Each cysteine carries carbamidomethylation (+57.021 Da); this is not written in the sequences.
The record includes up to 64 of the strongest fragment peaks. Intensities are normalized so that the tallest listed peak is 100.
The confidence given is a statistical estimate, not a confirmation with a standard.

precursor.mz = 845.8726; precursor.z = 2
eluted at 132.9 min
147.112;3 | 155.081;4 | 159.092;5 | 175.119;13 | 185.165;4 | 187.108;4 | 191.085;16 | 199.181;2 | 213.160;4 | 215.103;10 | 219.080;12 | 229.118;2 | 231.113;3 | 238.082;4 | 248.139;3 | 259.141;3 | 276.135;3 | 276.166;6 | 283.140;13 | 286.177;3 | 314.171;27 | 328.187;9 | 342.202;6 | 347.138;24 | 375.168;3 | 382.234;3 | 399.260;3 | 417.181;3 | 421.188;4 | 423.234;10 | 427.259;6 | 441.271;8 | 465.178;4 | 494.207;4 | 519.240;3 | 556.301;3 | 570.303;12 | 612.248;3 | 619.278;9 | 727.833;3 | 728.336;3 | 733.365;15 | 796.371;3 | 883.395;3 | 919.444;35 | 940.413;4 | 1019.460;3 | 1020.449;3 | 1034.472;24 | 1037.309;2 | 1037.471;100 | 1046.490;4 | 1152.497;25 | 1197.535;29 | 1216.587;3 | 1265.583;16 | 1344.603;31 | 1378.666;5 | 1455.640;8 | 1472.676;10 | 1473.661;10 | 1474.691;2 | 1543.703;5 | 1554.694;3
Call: M[Oxidation]AQFYDWYFFTR - 99%
Elemental formula: C83H103N17O20S
Monoisotopic mass: 1689.7286 Da
Precursor mass error: +1.2 ppm
Cleavages seen: 11 of 11
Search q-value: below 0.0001
Precursor neutral mass: 1689.731 Da
Peak assignments: {"155.081": "b(2)-CH4SO", "159.092": "Imm-W", "175.119": "y(1)", "191.085": "a(2)", "219.080": "b(2)", "248.139": "QF-CO internal", "259.141": "y(2)-NH3", "276.135": "QF internal", "276.166": "y(2)", "283.140": "b(3)-CH4SO", "347.138": "b(3)", "423.234": "y(3)", "465.178": "YDW internal", "494.207": "b(4)", "570.303": "y(4)", "612.248": "FYDW internal", "727.833": "y(10)-H2O++", "728.336": "y(10)-H2O++ iso1", "733.365": "y(5)", "919.444": "y(6)", "1034.472": "y(7)", "1197.535": "y(8)", "1344.603": "y(9)", "1455.640": "y(10)-NH3", "1543.703": "y(11)"}

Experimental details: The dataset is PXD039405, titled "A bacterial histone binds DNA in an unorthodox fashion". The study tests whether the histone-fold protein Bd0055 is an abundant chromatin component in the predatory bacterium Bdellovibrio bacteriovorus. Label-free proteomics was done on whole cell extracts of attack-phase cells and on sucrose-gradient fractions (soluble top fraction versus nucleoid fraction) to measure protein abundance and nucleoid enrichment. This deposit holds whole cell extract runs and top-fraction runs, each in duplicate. Sample conditions: organism: Bdellovibrio bacteriovorus; material: cells; extract: whole cell extract; method: Q Exactive, HCD, 120 min gradient. Protease: trypsin. Peptides were fragmented with HCD.